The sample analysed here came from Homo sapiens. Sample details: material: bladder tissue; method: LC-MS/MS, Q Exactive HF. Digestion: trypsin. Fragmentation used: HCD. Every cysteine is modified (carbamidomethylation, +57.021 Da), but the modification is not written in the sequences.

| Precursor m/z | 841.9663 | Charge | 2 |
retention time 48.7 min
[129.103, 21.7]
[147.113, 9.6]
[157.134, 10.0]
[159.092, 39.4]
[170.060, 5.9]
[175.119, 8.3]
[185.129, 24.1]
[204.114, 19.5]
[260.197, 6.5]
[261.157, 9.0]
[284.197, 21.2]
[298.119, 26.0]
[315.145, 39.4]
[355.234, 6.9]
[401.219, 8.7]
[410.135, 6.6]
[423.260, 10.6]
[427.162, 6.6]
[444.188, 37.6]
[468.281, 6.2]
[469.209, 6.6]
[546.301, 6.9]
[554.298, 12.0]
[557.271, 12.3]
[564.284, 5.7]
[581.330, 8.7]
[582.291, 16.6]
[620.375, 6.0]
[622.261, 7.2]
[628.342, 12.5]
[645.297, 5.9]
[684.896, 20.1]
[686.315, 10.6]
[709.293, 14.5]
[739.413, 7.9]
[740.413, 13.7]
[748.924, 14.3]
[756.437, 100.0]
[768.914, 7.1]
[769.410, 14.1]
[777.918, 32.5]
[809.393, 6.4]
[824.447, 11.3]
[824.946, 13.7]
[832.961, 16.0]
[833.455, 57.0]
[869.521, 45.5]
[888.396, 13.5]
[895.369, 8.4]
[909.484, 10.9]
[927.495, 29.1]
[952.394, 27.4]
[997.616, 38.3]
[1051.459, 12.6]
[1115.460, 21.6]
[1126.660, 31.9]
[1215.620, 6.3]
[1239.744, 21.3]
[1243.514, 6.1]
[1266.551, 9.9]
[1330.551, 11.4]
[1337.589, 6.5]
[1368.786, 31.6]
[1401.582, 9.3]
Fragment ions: 129.103 [y1-H2O], 147.113 [y1], 159.092 [Imm-W], 261.157 [y2], 298.119 [b2-NH3], 315.145 [b2], 427.162 [b3-NH3], 444.188 [b3], 468.281 [internal EKLP], 546.301 [y4], 557.271 [b4], 620.375 [y10²⁺], 684.896 [y11²⁺], 686.315 [b5], 739.413 [y6-NH3], 740.413 [y12-NH3²⁺], 748.924 [y12²⁺], 756.437 [y6], 768.914 [b12²⁺], 832.961 [parent-H2O²⁺], 833.455 [parent-NH3²⁺], 869.521 [y7], 909.484 [b7-H2O], 927.495 [b7], 997.616 [y8], 1126.660 [y9], 1239.744 [y10], 1368.786 [y11]
Leading candidate: WQELEKLPLRENK
Confidence: 99%
PTMs: none
Chemical formula: C76H123N21O22
Precursor mass error: +1.7 ppm
Intensity explained: 61%
Source protein: TRIO and F-actin-binding protein (TRIOBP, Q9H2D6)
Location: 2030-2042
Species: Homo sapiens
Measured neutral mass: 1681.918 Da
Order not fixed by the main ion series: P8-L9, R10-E11